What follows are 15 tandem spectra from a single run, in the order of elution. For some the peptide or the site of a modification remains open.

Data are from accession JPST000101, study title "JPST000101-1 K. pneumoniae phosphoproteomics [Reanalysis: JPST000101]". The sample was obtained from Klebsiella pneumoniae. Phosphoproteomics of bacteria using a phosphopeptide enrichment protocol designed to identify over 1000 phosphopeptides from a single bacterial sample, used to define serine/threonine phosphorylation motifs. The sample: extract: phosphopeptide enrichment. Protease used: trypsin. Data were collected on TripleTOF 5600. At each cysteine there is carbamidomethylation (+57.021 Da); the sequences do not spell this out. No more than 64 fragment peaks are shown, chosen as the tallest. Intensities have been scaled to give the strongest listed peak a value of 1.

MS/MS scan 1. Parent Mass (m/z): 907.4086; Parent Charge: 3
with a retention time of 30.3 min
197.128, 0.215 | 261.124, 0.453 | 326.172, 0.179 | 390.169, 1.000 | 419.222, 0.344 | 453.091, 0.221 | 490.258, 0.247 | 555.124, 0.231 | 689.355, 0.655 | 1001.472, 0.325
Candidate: LM(+15.99)EIAQQQHAQQQAGS(+79.97)ADAQASNAK
Chance of being right: 0.90
Assigned peaks: b2-CH4SO at 197.128; b2 at 261.124; b3-CH4SO at 326.172; b3 at 390.169; y4 at 419.222; y5 at 490.258; y7 at 689.355; y11-H3PO4 at 1001.472

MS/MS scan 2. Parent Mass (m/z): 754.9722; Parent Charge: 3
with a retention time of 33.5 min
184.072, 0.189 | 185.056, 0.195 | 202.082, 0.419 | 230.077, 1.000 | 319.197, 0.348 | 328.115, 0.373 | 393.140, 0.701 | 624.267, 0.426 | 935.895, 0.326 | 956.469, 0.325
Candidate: NDYPDDY(+79.97)SEKHEEELTAK
Chance of being right: 0.40
Runners-up: NDYPDDYS(+79.97)EKHEEELTAK (0.20)
Same sequence; the site is what is uncertain.
Assigned peaks (best match): a2 at 202.082; b2 at 230.077; y3 at 319.197; PDD internal at 328.115; b3 at 393.140; y15+++ at 624.267; y15++ at 935.895; y8 at 956.469

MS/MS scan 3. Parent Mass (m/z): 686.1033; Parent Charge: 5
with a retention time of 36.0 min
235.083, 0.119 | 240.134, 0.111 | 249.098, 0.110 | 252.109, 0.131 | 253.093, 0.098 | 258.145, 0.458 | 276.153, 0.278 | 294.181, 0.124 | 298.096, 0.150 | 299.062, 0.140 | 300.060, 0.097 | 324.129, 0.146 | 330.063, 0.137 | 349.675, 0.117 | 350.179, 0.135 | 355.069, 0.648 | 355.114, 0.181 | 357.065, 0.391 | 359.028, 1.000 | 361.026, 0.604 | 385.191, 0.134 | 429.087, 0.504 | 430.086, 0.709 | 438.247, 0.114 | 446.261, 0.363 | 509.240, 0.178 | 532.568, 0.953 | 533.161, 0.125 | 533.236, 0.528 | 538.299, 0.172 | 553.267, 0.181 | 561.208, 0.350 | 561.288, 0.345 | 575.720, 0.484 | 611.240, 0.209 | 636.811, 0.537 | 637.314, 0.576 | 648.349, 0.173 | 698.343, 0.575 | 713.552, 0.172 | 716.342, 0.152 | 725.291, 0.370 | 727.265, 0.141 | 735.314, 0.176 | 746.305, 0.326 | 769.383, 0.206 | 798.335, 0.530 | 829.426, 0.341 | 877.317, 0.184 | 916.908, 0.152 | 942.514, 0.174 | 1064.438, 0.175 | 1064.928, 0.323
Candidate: LTNHSLYLYGHCAEGDCREDEHAHDAVEK
Chance of being right: 0.90
Assigned peaks: y2-H2O at 258.145; y2 at 276.153; AHD internal at 324.129; y6++ at 349.675; y7++ at 385.191; y4 at 446.261; y9-H2O++ at 509.240; y13+++ at 532.568; b5 at 553.267; DCRE internal at 561.208; y5 at 561.288; b6-H2O at 648.349; y6 at 698.343; y7 at 769.383; y13++ at 798.335; b7 at 829.426; b8 at 942.514; y18++ at 1064.438

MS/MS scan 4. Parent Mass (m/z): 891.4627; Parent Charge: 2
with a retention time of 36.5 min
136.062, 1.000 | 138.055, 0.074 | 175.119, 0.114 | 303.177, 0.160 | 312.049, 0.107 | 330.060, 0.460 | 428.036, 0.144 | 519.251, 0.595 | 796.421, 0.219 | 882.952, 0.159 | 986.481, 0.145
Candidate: RVLQSPDAIPADSEAGR
Chance of being right: 0.90
Assigned peaks: y1 at 175.119; y3 at 303.177; y5 at 519.251; b7 at 796.421; precursor-NH3++ at 882.952; y10 at 986.481

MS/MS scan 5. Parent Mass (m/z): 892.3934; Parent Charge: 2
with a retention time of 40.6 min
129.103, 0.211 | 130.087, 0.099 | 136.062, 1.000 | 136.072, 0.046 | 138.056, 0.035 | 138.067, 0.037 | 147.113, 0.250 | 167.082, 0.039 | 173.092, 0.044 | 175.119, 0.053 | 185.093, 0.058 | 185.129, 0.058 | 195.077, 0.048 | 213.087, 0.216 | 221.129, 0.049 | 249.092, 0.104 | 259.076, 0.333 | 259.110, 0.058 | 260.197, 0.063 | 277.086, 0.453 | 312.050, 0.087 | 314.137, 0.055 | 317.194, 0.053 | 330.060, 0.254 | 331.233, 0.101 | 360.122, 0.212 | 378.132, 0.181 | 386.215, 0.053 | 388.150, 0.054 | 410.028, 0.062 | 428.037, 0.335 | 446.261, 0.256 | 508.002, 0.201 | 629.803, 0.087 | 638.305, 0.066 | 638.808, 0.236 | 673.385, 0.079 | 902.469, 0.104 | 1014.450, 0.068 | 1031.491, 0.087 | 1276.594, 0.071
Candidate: M(+15.99)ETFNNENDQVDALK
Chance of being right: 0.99
Assigned peaks: y1-H2O at 129.103; y1-NH3 at 130.087; y1 at 147.113; b2-CH4SO at 213.087; a2 at 249.092; b2-H2O at 259.076; y2 at 260.197; b2 at 277.086; b3-CH4SO at 314.137; y3 at 331.233; b3-H2O at 360.122; b3 at 378.132; y4 at 446.261; y6 at 673.385; y8 at 902.469; y9 at 1031.491

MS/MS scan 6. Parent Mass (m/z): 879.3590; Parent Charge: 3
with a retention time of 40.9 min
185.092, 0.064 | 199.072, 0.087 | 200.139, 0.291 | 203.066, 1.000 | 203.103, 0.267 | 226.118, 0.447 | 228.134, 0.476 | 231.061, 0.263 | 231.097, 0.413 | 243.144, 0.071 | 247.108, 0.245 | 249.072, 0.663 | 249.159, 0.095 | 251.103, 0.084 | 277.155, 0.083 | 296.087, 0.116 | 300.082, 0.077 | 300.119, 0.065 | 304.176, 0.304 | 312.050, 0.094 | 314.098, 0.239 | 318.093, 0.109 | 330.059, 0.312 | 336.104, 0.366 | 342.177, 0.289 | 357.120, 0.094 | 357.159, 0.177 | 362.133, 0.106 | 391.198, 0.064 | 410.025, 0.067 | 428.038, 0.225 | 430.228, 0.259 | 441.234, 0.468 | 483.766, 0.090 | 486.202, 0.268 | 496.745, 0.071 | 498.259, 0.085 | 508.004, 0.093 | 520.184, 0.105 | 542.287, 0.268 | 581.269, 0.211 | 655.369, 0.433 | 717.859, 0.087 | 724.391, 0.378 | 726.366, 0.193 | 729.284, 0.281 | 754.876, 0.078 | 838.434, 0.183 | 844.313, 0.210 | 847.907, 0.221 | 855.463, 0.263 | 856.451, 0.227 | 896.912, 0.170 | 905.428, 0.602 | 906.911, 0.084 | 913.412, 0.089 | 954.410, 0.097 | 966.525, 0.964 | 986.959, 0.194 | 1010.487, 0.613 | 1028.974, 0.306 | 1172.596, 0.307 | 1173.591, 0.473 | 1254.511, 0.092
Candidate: RFHTLS(+79.97)GGKPQMEGADDYTESDD
Chance of being right: 0.99
Assigned peaks: y2-H2O at 231.061; GGK internal at 243.144; y2 at 249.072; b2 at 304.176; y3-H2O at 318.093; y3 at 336.104; PQM internal at 357.159; b3 at 441.234; b9-H3PO4++ at 483.766; PQME internal at 486.202; b4 at 542.287; b5 at 655.369; b6-H3PO4 at 724.391; b13-H3PO4++ at 726.366; b14-H3PO4++ at 754.876; b8-H3PO4 at 838.434; b16-H3PO4++ at 847.907; b17-H3PO4++ at 905.428; b17++ at 954.410; b9-H3PO4 at 966.525; b18-H3PO4++ at 986.959

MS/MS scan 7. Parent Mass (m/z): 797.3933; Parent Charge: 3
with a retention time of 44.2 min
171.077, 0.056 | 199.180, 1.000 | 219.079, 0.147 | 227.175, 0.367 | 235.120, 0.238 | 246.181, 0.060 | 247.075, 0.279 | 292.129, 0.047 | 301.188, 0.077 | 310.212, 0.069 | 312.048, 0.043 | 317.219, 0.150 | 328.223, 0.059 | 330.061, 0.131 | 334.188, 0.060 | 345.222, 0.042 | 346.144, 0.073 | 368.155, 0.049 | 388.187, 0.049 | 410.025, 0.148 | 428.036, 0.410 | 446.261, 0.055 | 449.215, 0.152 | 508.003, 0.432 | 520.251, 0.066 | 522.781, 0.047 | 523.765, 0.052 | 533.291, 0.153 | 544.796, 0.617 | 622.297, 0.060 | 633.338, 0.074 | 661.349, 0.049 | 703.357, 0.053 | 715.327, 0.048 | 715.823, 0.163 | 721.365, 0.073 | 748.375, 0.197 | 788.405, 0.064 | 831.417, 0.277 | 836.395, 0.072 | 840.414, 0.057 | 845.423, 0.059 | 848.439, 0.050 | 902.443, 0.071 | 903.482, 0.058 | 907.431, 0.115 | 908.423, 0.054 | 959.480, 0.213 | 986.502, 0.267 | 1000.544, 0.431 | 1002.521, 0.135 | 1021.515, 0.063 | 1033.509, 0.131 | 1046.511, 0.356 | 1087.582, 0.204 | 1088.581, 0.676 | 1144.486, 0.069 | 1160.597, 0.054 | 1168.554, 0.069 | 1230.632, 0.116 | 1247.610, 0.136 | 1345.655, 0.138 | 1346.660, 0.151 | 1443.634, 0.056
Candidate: ILTANTPHVDAISGAT(+79.97)SQSEAVK
Chance of being right: 0.85
Runners-up: ILTANTPHVDAISGATS(+79.97)QSEAVK (0.10)
Same sequence; the site is what is uncertain.
Assigned peaks (best match): a2 at 199.180; b2 at 227.175; y2 at 246.181; b3-H2O at 310.212; y3 at 317.219; b3 at 328.223; PHV internal at 334.188; y4 at 446.261; PHVD internal at 449.215; PHVDA internal at 520.251; b10-H2O++ at 522.781; y11-H3PO4++ at 523.765; y5 at 533.291; PHVDAI internal at 633.338; y6 at 661.349; y7 at 748.375; y8-H3PO4 at 831.417; y10-H3PO4 at 959.480; y21-H3PO4++ at 1033.509; y11-H3PO4 at 1046.511; y11 at 1144.486; y13-H3PO4 at 1230.632; y14-H3PO4 at 1345.655; y14-H3PO4 isotope at 1346.660; y14 at 1443.634

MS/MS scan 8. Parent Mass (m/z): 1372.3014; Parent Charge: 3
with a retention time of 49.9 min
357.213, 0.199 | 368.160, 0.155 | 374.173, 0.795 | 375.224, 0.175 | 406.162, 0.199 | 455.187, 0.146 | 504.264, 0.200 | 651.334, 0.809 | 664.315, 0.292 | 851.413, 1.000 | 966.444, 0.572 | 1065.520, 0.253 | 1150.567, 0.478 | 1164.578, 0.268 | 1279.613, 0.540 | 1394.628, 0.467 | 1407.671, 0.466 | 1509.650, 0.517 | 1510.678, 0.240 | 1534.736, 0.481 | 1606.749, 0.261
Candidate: LMEIAQQQHAQQQAGSADAQASNAKDDDVVDAEFEEVK
Chance of being right: 0.90
Assigned peaks: y3-H2O at 357.213; b3 at 374.173; y3 at 375.224; EFE internal at 406.162; y4 at 504.264; y5 at 651.334; y7 at 851.413; y8 at 966.444; b10 at 1150.567; y10 at 1164.578; y11 at 1279.613; y12 at 1394.628; y13 at 1509.650; b13 at 1534.736

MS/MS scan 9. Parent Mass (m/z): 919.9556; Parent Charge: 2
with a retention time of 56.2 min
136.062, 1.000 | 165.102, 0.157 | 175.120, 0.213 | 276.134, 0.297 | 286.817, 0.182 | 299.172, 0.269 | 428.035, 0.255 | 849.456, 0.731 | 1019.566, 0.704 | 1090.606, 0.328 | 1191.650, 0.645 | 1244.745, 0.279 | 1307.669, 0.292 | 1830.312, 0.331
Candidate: GEFQADTAVAGLQAAYAR
Chance of being right: 0.90
Assigned peaks: y1 at 175.120; FQ internal at 276.134; GLQ internal at 299.172; y8 at 849.456; y10 at 1019.566; y11 at 1090.606; y12 at 1191.650

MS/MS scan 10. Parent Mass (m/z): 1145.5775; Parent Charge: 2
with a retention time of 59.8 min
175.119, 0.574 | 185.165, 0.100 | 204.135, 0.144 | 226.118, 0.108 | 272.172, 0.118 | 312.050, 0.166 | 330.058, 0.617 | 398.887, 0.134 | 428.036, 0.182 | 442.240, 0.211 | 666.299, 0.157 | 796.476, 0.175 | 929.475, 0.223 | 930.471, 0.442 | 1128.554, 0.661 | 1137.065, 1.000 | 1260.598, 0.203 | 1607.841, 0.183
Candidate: RGVEVVGVSFDSEFVHNAWR
Chance of being right: 0.90
Assigned peaks: y1 at 175.119; b4 at 442.240; y5-NH3 at 666.299; b8 at 796.476; y7 at 929.475; b11-NH3 at 1128.554; precursor-NH3++ at 1137.065; y10 at 1260.598

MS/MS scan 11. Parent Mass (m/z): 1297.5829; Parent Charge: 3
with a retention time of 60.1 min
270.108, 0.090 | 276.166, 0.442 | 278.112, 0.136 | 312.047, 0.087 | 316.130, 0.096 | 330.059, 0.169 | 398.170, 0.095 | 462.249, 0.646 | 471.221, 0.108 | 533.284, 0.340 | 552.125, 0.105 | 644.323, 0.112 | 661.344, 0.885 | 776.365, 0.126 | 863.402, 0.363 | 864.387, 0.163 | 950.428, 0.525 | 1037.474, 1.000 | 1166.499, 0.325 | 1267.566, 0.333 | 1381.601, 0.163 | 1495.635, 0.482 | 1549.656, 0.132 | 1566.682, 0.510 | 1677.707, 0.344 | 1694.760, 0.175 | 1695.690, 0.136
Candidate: GETQINDQLTGYGQWEYNVQANNTESSSDQAWTR
Chance of being right: 0.90
Assigned peaks: b3-H2O at 270.108; y2 at 276.166; YN internal at 278.112; WE internal at 316.130; b4-H2O at 398.170; y3 at 462.249; QIND internal at 471.221; y4 at 533.284; y5-NH3 at 644.323; y5 at 661.344; y6 at 776.365; y7 at 863.402; y8 at 950.428; y9 at 1037.474; y10 at 1166.499; y11 at 1267.566; y12 at 1381.601; y13 at 1495.635; y14-NH3 at 1549.656; y14 at 1566.682; y15-NH3 at 1677.707; y15 at 1694.760

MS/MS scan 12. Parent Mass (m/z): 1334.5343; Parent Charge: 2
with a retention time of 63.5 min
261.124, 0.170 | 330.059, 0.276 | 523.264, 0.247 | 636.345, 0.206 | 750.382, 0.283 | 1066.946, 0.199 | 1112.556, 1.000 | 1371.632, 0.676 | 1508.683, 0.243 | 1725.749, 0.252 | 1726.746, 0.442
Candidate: DGCGFSFGDGCHGSDSQFNLFNSR
Chance of being right: 0.90
Assigned peaks: y4 at 523.264; y5 at 636.345; y6 at 750.382; y9 at 1112.556; y12 at 1371.632; y13 at 1508.683; y15 at 1725.749; y15 isotope at 1726.746

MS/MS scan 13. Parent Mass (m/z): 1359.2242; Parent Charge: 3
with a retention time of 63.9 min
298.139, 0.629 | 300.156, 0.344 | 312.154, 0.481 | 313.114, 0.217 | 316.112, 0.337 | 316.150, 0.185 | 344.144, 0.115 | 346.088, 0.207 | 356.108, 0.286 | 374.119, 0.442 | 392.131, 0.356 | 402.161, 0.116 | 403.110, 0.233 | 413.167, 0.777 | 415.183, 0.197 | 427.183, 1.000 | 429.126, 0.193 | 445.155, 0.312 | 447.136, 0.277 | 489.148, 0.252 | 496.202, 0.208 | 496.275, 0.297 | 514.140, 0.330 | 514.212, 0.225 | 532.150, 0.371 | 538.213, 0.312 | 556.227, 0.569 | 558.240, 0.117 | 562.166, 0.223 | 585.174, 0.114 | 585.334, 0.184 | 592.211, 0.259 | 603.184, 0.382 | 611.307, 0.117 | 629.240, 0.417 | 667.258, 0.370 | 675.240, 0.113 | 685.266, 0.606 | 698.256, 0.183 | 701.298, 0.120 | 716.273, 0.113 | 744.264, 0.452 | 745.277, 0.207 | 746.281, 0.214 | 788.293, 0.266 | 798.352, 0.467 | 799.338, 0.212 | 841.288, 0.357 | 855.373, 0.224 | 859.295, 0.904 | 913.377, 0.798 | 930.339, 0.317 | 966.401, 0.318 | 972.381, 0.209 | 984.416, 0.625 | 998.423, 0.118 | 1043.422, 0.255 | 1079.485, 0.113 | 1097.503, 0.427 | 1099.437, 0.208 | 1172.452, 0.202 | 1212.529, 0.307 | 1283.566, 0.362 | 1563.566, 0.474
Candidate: VAEPVDDEELDAIDGSAAEGDDDIAPEADTDDDIAEDEE
Chance of being right: 0.90
Assigned peaks: AEP internal at 298.139; b3 at 300.156; PVD internal at 312.154; EAD internal at 316.112; DDI internal at 344.144; DDD internal at 346.088; y3-H2O at 374.119; y3 at 392.131; GDDD internal at 403.110; PEAD internal at 413.167; DAID internal at 415.183; PVDD internal at 427.183; AEDE internal at 445.155; DTDD internal at 447.136; DDEE internal at 489.148; b5 at 496.275; PEADT internal at 514.212; PVDDE internal at 556.227; y5 at 592.211; b6 at 611.307; PEADTD internal at 629.240; PVDDEE internal at 685.266; b8 at 855.373; b9-H2O at 966.401; b9 at 984.416; b10-H2O at 1079.485; b10 at 1097.503; b11 at 1212.529; b12 at 1283.566

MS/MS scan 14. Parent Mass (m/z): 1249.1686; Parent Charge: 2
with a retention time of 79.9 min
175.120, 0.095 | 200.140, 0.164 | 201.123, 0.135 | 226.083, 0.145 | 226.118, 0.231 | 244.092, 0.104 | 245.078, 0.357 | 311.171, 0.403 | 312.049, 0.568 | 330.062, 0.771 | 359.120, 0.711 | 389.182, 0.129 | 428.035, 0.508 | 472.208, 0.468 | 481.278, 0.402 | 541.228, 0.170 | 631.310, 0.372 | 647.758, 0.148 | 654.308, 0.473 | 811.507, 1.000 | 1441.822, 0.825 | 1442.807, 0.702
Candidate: DENITVVWVPGAYELPLAAGALAK
Chance of being right: 0.60
Assigned peaks: y2-H2O at 200.140; y2-NH3 at 201.123; EN-H2O internal at 226.083; PGA internal at 226.118; EN internal at 244.092; b2 at 245.078; b3 at 359.120; PGAY internal at 389.182; b4 at 472.208; PLAAGA internal at 481.278; PGAYEL internal at 631.310; b6-H2O at 654.308; y9 at 811.507; y15 at 1441.822

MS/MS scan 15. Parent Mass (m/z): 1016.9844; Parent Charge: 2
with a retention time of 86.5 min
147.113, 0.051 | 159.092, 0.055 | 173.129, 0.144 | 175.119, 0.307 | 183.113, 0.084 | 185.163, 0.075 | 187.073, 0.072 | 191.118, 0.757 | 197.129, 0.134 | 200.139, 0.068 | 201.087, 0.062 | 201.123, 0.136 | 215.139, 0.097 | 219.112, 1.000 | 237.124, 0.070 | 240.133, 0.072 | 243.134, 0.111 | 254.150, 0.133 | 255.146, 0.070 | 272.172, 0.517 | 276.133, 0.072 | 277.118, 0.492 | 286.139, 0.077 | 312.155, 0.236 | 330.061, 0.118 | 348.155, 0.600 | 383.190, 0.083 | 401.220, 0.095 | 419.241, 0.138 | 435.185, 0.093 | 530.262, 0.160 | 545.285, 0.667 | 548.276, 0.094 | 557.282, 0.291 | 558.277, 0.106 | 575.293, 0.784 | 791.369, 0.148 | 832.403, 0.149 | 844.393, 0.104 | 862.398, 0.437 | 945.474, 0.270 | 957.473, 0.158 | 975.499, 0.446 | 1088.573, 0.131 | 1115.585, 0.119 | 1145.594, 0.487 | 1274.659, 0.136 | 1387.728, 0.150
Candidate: AFEISLEGIIATDSS(+79.97)FPR
Chance of being right: 0.55
Runners-up: AFEISLEGIIATDS(+79.97)SFPR (0.40)
Same sequence; the site is what is uncertain.
Assigned peaks (best match): IS-CO internal at 173.129; y1 at 175.119; IS-H2O internal at 183.113; EG internal at 187.073; a2 at 191.118; IS internal at 201.123; EI-CO internal at 215.139; b2 at 219.112; EI internal at 243.134; y2-NH3 at 255.146; y2 at 272.172; FE internal at 277.118; b3 at 348.155; y3 at 419.241; b5-H2O at 530.262; b5 at 548.276; y5-H3PO4 at 575.293; y7-H3PO4 at 791.369; y8-H3PO4 at 862.398; y9-H3PO4 at 975.499; y10-H3PO4 at 1088.573; y11-H3PO4 at 1145.594; y13-H3PO4 at 1387.728